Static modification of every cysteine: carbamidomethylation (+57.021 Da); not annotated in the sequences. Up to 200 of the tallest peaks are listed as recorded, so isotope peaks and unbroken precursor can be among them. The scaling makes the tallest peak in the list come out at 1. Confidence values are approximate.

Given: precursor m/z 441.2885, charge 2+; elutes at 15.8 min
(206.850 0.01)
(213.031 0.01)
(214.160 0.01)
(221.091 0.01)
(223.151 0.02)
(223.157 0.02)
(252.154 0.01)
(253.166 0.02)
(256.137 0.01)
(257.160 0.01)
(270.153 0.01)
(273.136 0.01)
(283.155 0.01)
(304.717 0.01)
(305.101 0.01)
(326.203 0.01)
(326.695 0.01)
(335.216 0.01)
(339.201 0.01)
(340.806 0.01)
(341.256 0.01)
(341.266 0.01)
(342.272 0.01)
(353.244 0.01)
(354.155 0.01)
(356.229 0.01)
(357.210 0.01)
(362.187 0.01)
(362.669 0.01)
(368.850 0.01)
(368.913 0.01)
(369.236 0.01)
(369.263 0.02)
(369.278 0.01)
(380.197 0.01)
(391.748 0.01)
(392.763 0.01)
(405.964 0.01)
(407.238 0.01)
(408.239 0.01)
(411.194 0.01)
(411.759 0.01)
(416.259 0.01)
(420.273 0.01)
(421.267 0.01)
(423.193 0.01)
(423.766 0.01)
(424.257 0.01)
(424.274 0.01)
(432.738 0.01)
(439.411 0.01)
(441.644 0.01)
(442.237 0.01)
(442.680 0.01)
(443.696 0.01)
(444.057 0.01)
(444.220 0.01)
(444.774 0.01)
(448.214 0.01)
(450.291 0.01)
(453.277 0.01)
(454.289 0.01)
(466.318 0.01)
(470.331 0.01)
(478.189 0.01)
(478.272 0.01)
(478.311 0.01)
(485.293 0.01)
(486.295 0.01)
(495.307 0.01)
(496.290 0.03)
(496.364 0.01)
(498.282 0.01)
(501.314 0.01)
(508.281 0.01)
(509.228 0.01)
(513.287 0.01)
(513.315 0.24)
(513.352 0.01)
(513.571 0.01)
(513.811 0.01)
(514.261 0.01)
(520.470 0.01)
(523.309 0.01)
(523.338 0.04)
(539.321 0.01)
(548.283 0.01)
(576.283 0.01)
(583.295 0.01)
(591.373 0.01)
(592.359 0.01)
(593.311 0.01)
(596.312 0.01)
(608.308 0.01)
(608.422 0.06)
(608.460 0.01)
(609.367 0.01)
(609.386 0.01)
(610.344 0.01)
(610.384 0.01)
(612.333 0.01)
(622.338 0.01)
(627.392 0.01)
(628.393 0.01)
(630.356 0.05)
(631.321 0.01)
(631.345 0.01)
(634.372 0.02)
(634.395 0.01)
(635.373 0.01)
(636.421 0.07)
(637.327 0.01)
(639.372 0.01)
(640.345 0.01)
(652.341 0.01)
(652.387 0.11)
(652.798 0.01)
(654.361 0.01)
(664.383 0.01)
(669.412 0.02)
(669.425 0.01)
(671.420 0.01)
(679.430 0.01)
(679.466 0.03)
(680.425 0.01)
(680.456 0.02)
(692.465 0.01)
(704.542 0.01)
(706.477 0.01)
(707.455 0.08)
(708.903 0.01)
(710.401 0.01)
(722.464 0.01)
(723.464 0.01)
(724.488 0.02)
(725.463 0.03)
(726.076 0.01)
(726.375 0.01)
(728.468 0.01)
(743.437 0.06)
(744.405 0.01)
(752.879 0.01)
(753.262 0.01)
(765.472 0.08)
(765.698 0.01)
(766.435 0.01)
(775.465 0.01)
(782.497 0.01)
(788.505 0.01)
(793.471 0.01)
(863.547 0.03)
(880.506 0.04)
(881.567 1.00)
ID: VIRPGLAR [0.99]
Chemical formula: C39H72N14O9 | Error: +2.0 ppm | Explained intensity: 68% | Bond coverage: 7 of 7 | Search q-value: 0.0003 | Species: Caulobacter vibrioides | Measured neutral mass: 880.562 Da | Residues whose order the peaks leave open: none
What each peak is: b5-H2O(2+) at 253.17 | y5(2+) at 257.16 | y6-NH3(2+) at 326.70 | y6(2+) at 335.22 | int. PGLA at 339.20 | a3 at 341.27 | a3 13C at 342.27 | b3 at 369.26 | y7(2+) at 391.75 | y4 at 416.26 | b4 at 466.32 | y5-NH3 at 496.29 | y5 at 513.32 | b5 at 523.34 | a6 at 608.42 | b6 at 636.42 | y6-NH3 at 652.39 | y6 at 669.41 | a7 at 679.47 | b7 at 707.46 | y7-NH3 at 765.47 | y7 at 782.50 | precursor at 881.57

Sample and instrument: Material from Caulobacter vibrioides NA1000 was analysed. The sample: strain: NA1000; medium: PYE. Digestion protease: trypsin. The spectra were recorded on timsTOF Pro.